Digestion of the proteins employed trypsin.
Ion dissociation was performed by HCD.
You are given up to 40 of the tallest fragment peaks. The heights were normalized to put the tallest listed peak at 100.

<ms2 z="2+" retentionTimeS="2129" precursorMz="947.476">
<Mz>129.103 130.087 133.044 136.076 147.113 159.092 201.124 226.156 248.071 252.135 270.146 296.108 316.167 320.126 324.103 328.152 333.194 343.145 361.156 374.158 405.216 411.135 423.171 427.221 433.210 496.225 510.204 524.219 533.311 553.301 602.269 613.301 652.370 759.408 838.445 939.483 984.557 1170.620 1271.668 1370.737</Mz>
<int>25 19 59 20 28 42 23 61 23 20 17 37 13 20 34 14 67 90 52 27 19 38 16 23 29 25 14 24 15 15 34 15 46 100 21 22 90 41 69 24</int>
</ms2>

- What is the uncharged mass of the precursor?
  1892.937 Da, calculated as (m/z − 1.00728) × 2.

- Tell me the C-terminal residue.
  Lysine (K)

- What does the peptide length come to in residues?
  It has 16 residues.

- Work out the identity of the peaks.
  147.113 y1 +K
333.194 y2 +W
533.311 y4 +TV
759.408 y6 +PE
984.557 y8 +PK
1170.620 y10 +GE
1271.668 y11 +T
1370.737 y12 +V
201.124 b2 +LS
361.156 b3 +C(+57.02)
524.219 b4 +Y
129.103 y1-H2O
130.087 y1-NH3
316.167 y2-NH3
343.145 b3-H2O
496.225 a4
226.156 PK internal
248.071 SC(+57.02) internal
296.108 C(+57.02)Y-CO internal
324.103 C(+57.02)Y internal
328.152 PET internal
411.135 SC(+57.02)Y internal
423.171 C(+57.02)YV internal
427.221 PETV internal
510.204 SC(+57.02)YV internal
553.301 PKPET internal
613.301 PETVW internal
652.370 PKPETV internal
133.044 immonium C(cam)
136.076 immonium Y
159.092 immonium W

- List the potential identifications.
    LSC(+57.02)YVTGEPKPETVWK | 99%